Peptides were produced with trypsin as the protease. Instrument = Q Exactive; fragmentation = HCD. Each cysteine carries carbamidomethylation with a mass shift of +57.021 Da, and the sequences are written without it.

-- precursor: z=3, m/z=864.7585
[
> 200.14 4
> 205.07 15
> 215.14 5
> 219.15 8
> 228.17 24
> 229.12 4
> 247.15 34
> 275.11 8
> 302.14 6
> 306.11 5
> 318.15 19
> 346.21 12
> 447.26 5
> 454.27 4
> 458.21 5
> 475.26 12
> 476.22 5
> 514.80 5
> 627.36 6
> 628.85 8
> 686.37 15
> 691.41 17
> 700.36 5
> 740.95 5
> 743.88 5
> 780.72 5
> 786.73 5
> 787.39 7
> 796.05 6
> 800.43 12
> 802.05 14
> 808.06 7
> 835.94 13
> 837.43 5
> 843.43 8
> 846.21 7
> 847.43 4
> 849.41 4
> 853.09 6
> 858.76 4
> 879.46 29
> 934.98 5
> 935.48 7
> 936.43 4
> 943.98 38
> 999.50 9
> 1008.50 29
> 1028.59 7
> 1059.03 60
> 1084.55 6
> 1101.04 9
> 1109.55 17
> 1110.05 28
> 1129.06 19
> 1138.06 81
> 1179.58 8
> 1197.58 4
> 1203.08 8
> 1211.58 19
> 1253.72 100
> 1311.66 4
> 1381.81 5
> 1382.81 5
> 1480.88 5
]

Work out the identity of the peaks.
205.07 [M[+15.9949]G internal], 229.12 [ID internal], 306.11 [M[+15.9949]GT internal], 318.15 [b3], 458.21 [b5-H2O], 476.22 [b5], 514.80 [y8++], 628.85 [y10++], 686.37 [y11++], 743.88 [y12++], 800.43 [y13++], 808.06 [y21+++], 835.94 [y14++], 843.43 [precursor-CH4SO+++], 858.76 [precursor-H2O+++], 879.46 [y15++], 934.98 [y16-H2O++], 935.48 [y16-NH3++], 943.98 [y16++], 999.50 [y17-H2O++], 1008.50 [y17++], 1028.59 [y8], 1059.03 [y18++], 1101.04 [y19-NH3++], 1109.55 [y19++], 1110.05 [y19++ isotope], 1129.06 [y20-H2O++], 1138.06 [y20++], 1179.58 [y21-CH4SO++], 1203.08 [y21-NH3++], 1211.58 [y21++]

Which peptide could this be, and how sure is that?
AVM[+15.9949]GTTEESAIDDLDEILNIRDR
Posterior probability: 0.99